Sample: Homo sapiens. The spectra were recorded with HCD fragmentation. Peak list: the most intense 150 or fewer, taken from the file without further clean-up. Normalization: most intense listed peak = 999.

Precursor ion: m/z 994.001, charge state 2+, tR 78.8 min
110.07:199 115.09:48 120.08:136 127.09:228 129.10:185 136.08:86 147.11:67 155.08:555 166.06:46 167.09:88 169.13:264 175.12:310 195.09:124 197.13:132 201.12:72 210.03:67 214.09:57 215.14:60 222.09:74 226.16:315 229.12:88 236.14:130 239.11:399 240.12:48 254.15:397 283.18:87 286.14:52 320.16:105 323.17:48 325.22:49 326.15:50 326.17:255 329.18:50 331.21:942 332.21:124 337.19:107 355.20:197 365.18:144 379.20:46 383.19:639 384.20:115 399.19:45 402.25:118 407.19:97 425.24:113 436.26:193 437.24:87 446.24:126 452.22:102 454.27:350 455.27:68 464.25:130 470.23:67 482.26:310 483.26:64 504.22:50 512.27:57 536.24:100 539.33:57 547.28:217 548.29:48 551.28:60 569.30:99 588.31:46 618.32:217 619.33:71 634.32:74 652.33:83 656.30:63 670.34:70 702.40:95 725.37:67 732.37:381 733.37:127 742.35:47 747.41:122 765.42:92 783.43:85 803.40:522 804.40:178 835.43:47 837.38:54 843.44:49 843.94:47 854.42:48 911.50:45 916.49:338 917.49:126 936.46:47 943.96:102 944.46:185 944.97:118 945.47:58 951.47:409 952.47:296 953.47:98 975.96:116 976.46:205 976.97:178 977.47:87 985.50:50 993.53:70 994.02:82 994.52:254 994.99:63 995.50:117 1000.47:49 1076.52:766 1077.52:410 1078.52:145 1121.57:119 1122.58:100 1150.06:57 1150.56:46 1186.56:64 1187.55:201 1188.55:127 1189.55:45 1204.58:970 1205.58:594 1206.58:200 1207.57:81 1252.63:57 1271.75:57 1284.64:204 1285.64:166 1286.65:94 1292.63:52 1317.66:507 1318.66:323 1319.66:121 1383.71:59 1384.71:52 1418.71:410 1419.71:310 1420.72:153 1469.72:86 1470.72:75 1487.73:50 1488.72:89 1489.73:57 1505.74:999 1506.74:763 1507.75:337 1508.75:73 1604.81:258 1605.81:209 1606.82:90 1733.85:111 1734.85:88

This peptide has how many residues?
Residue count: 19.

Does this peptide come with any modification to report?
Yes (carbamidomethylation on C10).

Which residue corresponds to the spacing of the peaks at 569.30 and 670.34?
The separation is 101.04, consistent with threonine (T) at residue mass 101.05.

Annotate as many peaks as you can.
| m/z | ion |
|---|---|
| 127.09 | a2 |
| 155.08 | b2 |
| 169.13 | int. PV-CO |
| 175.12 | y1 |
| 197.13 | int. PV |
| 201.12 | int. VE-CO |
| 215.14 | int. TL |
| 226.16 | a3 |
| 229.12 | int. VE |
| 236.14 | b3-H2O |
| 254.15 | b3 |
| 326.17 | int. PVE |
| 331.21 | y3 |
| 332.21 | y3 isotope |
| 355.20 | a4 |
| 365.18 | b4-H2O |
| 383.19 | b4 |
| 384.20 | b4 isotope |
| 425.24 | int. PVEV |
| 446.24 | y4 |
| 454.27 | a5 |
| 455.27 | a5 isotope |
| 464.25 | b5-H2O |
| 482.26 | b5 |
| 483.26 | b5 isotope |
| 512.27 | int. PVEVS |
| 547.28 | y5 |
| 548.29 | y5 isotope |
| 551.28 | b6-H2O |
| 569.30 | b6 |
| 618.32 | y6 |
| 619.33 | y6 isotope |
| 652.33 | b7-H2O |
| 670.34 | b7 |
| 732.37 | y7 |
| 733.37 | y7 isotope |
| 765.42 | b8-H2O |
| 783.43 | b8 |
| 803.40 | y8 |
| 804.40 | y8 isotope |
| 916.49 | y9 |
| 917.49 | y9 isotope |
| 985.50 | p-NH3^2 |
| 1076.52 | y10 |
| 1077.52 | y10 isotope |
| 1078.52 | y10 2nd isotope |
| 1186.56 | y11-H2O |
| 1187.55 | y11-NH3 |
| 1188.55 | y11-NH3 isotope |
| 1189.55 | y11-NH3 2nd isotope |
| 1204.58 | y11 |
| 1205.58 | y11 isotope |
| 1206.58 | y11 2nd isotope |
| 1317.66 | y12 |
| 1318.66 | y12 isotope |
| 1319.66 | y12 2nd isotope |
| 1418.71 | y13 |
| 1419.71 | y13 isotope |
| 1420.72 | y13 2nd isotope |
| 1487.73 | y14-H2O |
| 1488.72 | y14-NH3 |
| 1489.73 | y14-NH3 isotope |
| 1505.74 | y14 |
| 1506.74 | y14 isotope |
| 1507.75 | y14 2nd isotope |
| 1508.75 | y14 3rd isotope |
| 1604.81 | y15 |
| 1605.81 | y15 isotope |
| 1606.82 | y15 2nd isotope |
| 1733.85 | y16 |
| 1734.85 | y16 isotope |

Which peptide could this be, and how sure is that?
GPVEVSTLQC[Carbamidomethyl]LANATDGVR
Confidence in the match: near certain

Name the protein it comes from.
Probable aminopeptidase NPEPL1 (NPEPL1, Q8NDH3), residues 161 to 179.

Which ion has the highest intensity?
What appears at m/z 1505.74 is y14, namely the last 14 residues (STLQCLANATDGVR), charge 1+.